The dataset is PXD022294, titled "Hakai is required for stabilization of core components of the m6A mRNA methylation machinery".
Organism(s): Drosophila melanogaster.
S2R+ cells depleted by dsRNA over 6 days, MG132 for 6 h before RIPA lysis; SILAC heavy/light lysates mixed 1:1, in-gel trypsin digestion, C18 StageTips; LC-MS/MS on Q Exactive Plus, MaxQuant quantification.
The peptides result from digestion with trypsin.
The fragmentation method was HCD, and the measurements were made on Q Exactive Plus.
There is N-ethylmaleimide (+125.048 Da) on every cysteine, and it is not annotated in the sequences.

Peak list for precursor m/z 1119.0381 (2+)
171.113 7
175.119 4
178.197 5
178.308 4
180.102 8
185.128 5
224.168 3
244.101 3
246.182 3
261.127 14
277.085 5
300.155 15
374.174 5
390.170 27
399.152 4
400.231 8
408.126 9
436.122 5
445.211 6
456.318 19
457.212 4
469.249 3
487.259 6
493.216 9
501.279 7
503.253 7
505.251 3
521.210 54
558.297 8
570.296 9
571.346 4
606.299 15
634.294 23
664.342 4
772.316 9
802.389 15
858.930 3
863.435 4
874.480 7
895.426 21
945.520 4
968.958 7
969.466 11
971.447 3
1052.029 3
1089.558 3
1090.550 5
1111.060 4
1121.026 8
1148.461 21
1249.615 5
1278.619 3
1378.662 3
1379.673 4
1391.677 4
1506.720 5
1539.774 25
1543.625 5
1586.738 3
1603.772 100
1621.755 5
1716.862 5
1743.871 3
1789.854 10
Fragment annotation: [(246.182, "y(2)"), (456.318, "y(4)"), (571.346, "y(5)"), (1249.615, "y(11)"), (1378.662, "y(12)"), (1506.720, "y(13)"), (1603.772, "y(14)"), (802.389, "y(14)²⁺"), (1716.862, "y(15)"), (858.930, "y(15)²⁺"), (261.127, "b(2)"), (390.170, "b(3)"), (521.210, "b(4)"), (634.294, "b(5)"), (1539.774, "y(14)-CH4SO"), (1586.738, "y(14)-NH3"), (457.212, "b(4)-CH4SO"), (570.296, "b(5)-CH4SO"), (493.216, "a(4)"), (606.299, "a(5)"), (277.085, "M(+15.99)E internal"), (374.174, "EMI internal"), (408.126, "M(+15.99)EM internal"), (1379.673, "y(12) isotope")]
Assignment: LM(+15.99)EMIPQEEMTM(+15.99)VADPIVK
Reliability: low
Also possible: LM(+15.99)EMIPQEEM(+15.99)TMVADPIVK (low)
The fragments leave the site open.
Source protein: AT21416p (Past1, Q8T8W3)
Position in protein: 396-414
Protein's organism: Drosophila melanogaster
Another precursor seems to contribute: GIEFPANDLDAM(+15.99)APIYTPQR [z=2] - b(2) 171.113, y(1) 175.119, b(3) 300.155, y(3) 400.231, y(4) 501.279, y(5) 664.342, y(7) 874.480, y(8) 945.520, y(11) 1278.619